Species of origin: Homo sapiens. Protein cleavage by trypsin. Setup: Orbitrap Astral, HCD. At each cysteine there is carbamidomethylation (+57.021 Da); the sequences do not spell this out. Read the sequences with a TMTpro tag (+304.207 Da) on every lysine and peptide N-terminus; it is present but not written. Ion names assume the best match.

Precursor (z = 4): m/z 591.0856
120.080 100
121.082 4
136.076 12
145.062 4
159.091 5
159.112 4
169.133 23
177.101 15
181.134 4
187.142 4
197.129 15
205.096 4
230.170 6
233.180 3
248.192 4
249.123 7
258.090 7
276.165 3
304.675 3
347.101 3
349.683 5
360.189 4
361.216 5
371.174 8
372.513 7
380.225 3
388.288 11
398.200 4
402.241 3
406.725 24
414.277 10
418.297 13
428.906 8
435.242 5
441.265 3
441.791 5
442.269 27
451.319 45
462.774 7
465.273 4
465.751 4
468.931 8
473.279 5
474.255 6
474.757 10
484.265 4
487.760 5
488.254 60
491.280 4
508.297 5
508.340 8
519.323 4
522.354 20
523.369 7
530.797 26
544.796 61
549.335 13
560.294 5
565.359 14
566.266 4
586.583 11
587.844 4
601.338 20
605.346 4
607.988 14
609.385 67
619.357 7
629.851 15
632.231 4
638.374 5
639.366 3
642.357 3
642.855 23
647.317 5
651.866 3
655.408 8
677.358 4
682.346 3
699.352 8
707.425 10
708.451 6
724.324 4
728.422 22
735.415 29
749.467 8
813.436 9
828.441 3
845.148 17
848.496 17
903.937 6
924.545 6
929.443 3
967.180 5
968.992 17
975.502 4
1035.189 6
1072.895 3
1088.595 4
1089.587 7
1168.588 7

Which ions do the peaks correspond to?
| m/z | ion |
|---|---|
| 451.32 | y1+ +K |
| 522.35 | y2+ +A |
| 609.39 | y3+ +S |
| 708.45 | y4+ +V |
| 442.27 | b1+ +H |
| 699.35 | b3+ +PC |
| 406.73 | b4++ +L |
| 975.50 | b5+ +Y |
| 488.25 | b5++ |
| 1088.60 | b6+ +I |
| 544.80 | b6++ |
| 601.34 | b7++ +L |
| 651.87 | b8++ +T |
| 642.86 | b8-H2O++ |
| 414.28 | a1+ |
| 586.58 | precursor-H2O++++ |
| 177.10 | internal FG-CO |
| 205.10 | internal FG |
| 249.12 | internal TF |
| 258.09 | internal PC |
| 371.17 | internal PCL |
| 647.32 | internal PCLYI |
| 120.08 | imm. F |
| 136.08 | imm. Y |
| 121.08 | imm. F isotope |

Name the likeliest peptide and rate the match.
{"HPCLYILTFGFVSAK": "secure"}

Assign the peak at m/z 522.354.
The ion at m/z 522.354 is y2+, corresponding to the last 2 residues (AK), charge 1+.

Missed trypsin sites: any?
There are none.

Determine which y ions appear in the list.
y1, y2, y3 and y4.

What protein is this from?
Choline/ethanolaminephosphotransferase 1 (CEPT1, Q9Y6K0), residues 315 to 329.